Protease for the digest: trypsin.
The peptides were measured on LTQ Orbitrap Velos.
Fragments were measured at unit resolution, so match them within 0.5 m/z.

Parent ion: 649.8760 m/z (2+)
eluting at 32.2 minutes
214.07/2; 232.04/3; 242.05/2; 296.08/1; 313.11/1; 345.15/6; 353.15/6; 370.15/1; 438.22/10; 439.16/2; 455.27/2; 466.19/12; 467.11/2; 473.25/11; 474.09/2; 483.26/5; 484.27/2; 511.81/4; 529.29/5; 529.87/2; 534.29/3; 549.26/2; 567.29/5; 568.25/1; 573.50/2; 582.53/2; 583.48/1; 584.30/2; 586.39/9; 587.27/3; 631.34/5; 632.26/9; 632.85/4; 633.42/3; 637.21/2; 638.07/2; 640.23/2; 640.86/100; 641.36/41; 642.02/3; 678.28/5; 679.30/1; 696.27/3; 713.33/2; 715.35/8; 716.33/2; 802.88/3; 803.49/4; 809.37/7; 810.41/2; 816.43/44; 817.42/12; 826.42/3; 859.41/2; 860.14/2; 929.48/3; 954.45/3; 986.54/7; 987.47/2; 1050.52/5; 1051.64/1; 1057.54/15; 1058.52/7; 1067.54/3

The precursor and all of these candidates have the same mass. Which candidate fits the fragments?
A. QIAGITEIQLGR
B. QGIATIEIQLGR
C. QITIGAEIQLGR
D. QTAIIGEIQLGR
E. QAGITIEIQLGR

A, that is, QIAGITEIQLGR.

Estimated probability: 0.99
Marked peaks: 232.04 = y2 | 242.05 = b2 | 296.08 = b3-NH3 | 313.11 = b3 | 345.15 = y3 | 353.15 = b4-NH3 | 370.15 = b4 | 466.19 = b5-NH3 | 467.11 = b5-NH3 isotope | 473.25 = y4 | 474.09 = y4 isotope | 483.26 = b5 | 484.27 = b5 isotope | 529.29 = y10 2+ | 567.29 = b6-NH3 | 584.30 = b6 | 586.39 = y5 | 587.27 = y5 isotope | 640.86 = parent-H2O 2+ | 696.27 = b7-NH3 | 713.33 = b7 | 715.35 = y6 | 716.33 = y6 isotope | 809.37 = b8-NH3 | 810.41 = b8-NH3 isotope | 816.43 = y7 | 817.42 = y7 isotope | 826.42 = b8 | 929.48 = y8 | 954.45 = b9 | 986.54 = y9 | 987.47 = y9 isotope | 1050.52 = b10-NH3 | 1051.64 = b10-NH3 isotope | 1057.54 = y10 | 1058.52 = y10 isotope | 1067.54 = b10